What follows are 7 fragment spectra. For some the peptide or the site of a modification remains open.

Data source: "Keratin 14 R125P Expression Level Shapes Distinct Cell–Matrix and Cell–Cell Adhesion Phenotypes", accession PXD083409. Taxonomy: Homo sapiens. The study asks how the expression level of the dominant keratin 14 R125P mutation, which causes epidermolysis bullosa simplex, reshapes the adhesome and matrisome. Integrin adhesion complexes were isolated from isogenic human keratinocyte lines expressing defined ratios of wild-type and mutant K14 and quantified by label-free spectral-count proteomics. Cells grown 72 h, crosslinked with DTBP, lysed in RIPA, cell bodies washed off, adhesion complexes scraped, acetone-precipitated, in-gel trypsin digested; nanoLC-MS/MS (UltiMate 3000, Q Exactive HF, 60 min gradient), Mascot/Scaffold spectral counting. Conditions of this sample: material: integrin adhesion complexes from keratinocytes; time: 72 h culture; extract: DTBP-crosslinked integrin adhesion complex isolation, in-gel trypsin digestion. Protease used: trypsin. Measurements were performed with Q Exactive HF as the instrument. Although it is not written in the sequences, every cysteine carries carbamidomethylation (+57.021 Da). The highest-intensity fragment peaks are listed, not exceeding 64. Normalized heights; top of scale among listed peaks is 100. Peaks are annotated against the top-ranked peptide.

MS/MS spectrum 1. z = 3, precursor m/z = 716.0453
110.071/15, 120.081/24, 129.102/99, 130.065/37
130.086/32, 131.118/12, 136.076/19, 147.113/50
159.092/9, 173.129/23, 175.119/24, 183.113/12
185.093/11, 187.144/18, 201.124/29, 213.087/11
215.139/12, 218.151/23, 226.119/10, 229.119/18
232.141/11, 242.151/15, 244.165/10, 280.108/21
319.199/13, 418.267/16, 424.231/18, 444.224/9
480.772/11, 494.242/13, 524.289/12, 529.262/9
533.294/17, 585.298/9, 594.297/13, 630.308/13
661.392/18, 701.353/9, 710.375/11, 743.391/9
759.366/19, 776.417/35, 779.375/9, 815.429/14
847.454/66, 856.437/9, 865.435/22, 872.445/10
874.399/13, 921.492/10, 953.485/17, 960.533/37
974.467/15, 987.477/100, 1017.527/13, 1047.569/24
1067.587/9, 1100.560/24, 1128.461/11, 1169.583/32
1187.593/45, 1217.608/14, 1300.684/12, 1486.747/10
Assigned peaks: 129.102: y1-H2O, 847.454: y8, 147.113: y1, 960.533: y9, 776.417: y7, 130.086: y1-NH3, 201.124: a2, 1047.569: y10, 218.151: y2, 424.231: y8^2, 661.392: y6, 229.119: b2, 533.294: y5, 418.267: y4, 319.199: y3, 524.289: y10^2, 480.772: y9^2
Peptide call: LDSVRLEGDLSLADKDVTAK as its M+1 isotope (probable, 90%)

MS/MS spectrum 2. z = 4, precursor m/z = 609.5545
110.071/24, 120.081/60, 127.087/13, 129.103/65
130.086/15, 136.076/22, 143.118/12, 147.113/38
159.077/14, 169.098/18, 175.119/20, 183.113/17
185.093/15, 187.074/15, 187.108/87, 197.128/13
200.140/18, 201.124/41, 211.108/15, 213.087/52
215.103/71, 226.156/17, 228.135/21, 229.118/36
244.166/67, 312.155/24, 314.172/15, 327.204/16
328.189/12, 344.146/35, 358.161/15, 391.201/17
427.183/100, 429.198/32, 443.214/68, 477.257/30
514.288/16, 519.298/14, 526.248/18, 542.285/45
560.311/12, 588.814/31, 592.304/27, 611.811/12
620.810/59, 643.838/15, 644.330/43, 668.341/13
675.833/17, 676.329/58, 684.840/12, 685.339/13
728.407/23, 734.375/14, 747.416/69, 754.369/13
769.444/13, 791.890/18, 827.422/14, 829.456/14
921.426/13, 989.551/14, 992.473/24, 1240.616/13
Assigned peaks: 427.183: internal-DVPD, 187.108: a2, 215.103: b2, 443.214: b4, 244.166: y2, 129.103: y1-H2O, 620.810: y10^2, 676.329: y11-NH3^2, 542.285: b5, 147.113: y1, 344.146: internal-DID, 429.198: internal-DVDV, 588.814: y10-CH4SO^2, 592.304: y9^2, 110.071: imm H, 312.155: internal-DVP, 791.890: y13^2, 526.248: internal-PDVDV, 391.201: y3, 675.833: y11-H2O^2, 226.156: y2-H2O, 327.204: y3-CH4SO, 514.288: a5, 314.172: internal-VDV, 130.086: y1-NH3, 734.375: y12^2, 519.298: y4, 1240.616: y10, 769.444: y6, 754.369: b7, 685.339: y11^2+i, 684.840: y11^2, 611.811: y10-H2O^2, 328.189: b3
Peptide call: VDIDVPDVDVQGPDW[Oxidation]HLKM[Oxidation]PK (likely, 65%) or VDIDVPDVDVQGP[Oxidation]DWHLKM[Oxidation]PK (unlikely, 5%)
The fragments leave the site open.

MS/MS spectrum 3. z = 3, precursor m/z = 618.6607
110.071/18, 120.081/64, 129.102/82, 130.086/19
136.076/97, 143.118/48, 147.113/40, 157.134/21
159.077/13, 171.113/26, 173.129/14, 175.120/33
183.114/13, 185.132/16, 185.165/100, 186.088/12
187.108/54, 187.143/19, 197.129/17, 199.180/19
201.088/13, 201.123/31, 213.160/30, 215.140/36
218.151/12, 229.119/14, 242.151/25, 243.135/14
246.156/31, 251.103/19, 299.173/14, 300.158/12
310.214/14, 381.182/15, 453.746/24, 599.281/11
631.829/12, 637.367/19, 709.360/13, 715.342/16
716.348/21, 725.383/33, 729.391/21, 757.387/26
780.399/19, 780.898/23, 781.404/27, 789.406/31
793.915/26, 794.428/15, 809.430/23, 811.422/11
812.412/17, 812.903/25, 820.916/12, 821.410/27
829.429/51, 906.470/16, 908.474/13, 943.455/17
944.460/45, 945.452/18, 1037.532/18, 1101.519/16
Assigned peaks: 185.165: a2, 129.102: y1-H2O, 147.113: y1, 725.383: y13-CH4SO^2, 213.160: b2, 821.410: y14^2, 757.387: y13^2, 812.903: y14-NH3^2, 130.086: y1-NH3, 1037.532: y9-CH4SO, 812.412: y14-H2O^2, 1101.519: y9, 381.182: y3, 709.360: y6
Peptide call: VLQGLEIELQSQLSM[Oxidation]K, carrying a sodium ion in place of a proton (+21.982 Da) at an undetermined site (possible, 40%)

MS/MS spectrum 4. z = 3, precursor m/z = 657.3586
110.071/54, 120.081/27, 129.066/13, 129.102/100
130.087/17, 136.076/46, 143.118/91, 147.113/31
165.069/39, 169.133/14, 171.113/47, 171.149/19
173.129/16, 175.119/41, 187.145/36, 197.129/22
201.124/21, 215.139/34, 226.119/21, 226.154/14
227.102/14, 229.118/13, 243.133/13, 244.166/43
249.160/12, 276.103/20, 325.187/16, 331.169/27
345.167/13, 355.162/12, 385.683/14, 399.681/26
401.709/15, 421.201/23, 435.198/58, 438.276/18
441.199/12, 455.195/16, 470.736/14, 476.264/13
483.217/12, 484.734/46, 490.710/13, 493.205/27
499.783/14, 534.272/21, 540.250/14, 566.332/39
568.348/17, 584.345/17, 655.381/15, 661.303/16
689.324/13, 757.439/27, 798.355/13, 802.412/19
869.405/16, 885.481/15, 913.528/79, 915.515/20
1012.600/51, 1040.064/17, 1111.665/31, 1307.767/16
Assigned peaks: 129.102: y1-H2O, 143.118: a2, 110.071: imm H, 171.113: b2, 244.166: y2, 147.113: y1, 493.205: internal-PEEH, 584.345: y5, 130.087: y1-NH3, 1307.767: y12, 325.187: internal-LNP, 655.381: y6, 885.481: y8, 499.783: y9^2
Peptide call: VAPEEHPVLLTEAP[Oxidation]LNPK (unlikely, 35%)

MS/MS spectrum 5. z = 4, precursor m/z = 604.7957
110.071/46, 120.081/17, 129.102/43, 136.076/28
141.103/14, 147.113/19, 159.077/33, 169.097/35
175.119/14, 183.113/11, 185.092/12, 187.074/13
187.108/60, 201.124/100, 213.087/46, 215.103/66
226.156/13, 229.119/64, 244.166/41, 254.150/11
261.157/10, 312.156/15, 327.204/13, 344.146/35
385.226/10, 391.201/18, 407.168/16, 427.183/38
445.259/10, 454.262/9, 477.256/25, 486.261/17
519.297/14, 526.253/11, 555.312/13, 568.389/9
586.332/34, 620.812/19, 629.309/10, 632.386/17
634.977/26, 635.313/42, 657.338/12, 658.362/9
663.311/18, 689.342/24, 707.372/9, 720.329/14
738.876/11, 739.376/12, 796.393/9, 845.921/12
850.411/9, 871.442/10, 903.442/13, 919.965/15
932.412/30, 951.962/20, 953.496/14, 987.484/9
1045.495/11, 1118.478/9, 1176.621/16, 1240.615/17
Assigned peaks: 215.103: b2, 187.108: a2, 110.071: imm H, 129.102: y1-H2O, 635.313: y16^3+i, 244.166: y2, 427.183: internal-PDVD, 344.146: internal-DID, 634.977: y16^3, 689.342: y11^2, 951.962: y16^2, 147.113: y1, 620.812: y10^2, 663.311: internal-PDVDVH, 391.201: y3, 486.261: y7^2, 632.386: y5, 1240.615: y10, 407.168: internal-HGPD, 1176.621: y10-CH4SO, 919.965: y16-CH4SO^2, 312.156: internal-PDV, 519.297: y4, 903.442: y15^2, 327.204: y3-CH4SO, 226.156: y2-H2O, 739.376: y12^2+i, 845.921: y14^2, 657.338: y11-CH4SO^2, 738.876: y12^2, 526.253: internal-PDVDV, 871.442: y15-CH4SO^2, 385.226: y6^2, 796.393: y13^2, 454.262: y7-CH4SO^2, 987.484: y17^2
Peptide call: VDIDAPDVDVHGPDW[Oxidation]HLKM[Oxidation]PK (probable, 85%)

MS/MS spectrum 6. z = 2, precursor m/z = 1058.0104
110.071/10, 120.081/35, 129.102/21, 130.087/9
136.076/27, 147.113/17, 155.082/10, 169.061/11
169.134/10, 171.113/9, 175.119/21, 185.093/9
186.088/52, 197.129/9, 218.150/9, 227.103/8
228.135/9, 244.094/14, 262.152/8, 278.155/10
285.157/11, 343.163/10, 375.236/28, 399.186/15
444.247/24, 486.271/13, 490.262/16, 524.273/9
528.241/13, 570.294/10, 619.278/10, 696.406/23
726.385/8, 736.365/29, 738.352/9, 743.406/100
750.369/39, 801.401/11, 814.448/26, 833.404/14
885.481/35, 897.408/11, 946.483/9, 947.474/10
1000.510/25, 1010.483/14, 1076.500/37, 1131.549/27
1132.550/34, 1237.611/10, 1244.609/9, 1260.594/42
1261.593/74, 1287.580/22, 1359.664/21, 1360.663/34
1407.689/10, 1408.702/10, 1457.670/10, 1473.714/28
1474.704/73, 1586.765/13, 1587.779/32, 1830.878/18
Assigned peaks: 743.406: y7, 186.088: b2, 1260.594: y12, 885.481: y9, 1132.550: y11+i, 1587.779: y15, 375.236: y3, 1131.549: y11, 814.448: y8, 1000.510: y10, 175.119: y1, 1359.664: y13, 490.262: y4, 244.094: internal-GGE, 528.241: b6, 169.061: b2-NH3, 285.157: b3, 343.163: internal-VGGE, 155.082: internal-PG, 1457.670: y14-NH3, 228.135: internal-QV, 726.385: y7-NH3, 262.152: y2
Peptide call: GQVGGEIN[Deamidated]VEMDAAPGVDLSR (probable, 95%)

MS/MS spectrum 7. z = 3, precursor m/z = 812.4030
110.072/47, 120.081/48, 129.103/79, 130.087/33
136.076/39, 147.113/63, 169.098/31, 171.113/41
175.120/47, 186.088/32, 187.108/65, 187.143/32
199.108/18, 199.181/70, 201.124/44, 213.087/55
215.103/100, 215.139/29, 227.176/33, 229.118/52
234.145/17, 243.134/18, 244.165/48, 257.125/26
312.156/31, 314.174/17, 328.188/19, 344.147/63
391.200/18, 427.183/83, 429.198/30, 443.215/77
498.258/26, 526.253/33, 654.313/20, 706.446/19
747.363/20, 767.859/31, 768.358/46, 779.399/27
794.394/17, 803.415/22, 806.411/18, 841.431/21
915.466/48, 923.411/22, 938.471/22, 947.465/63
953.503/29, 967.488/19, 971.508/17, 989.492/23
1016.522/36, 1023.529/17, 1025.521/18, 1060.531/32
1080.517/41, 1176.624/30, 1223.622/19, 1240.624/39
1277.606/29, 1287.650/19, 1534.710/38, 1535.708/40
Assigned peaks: 215.103: b2, 427.183: internal-DVPD, 129.103: y1-H2O, 443.215: b4, 187.108: a2, 344.147: internal-DID, 147.113: y1, 947.465: y16^2, 244.165: y2, 915.466: y16-CH4SO^2, 110.072: imm H, 1240.624: y10, 526.253: internal-PDVDV, 130.087: y1-NH3, 312.156: internal-DVP, 1176.624: y10-CH4SO, 429.198: internal-DVDV, 938.471: y16-H2O^2, 841.431: y14^2, 654.313: internal-PDVDVQ, 328.188: b3, 391.200: y3, 806.411: prec-H2O^3, 971.508: y7, 314.174: internal-VDV
Peptide call: VDIDVPDVDVQGPDW[Oxidation]HLKM[Oxidation]PK (likely, 65%) or VDIDVPDVDVQGPDWH[Oxidation]LKM[Oxidation]PK (unlikely, 5%)
The fragments leave the site open.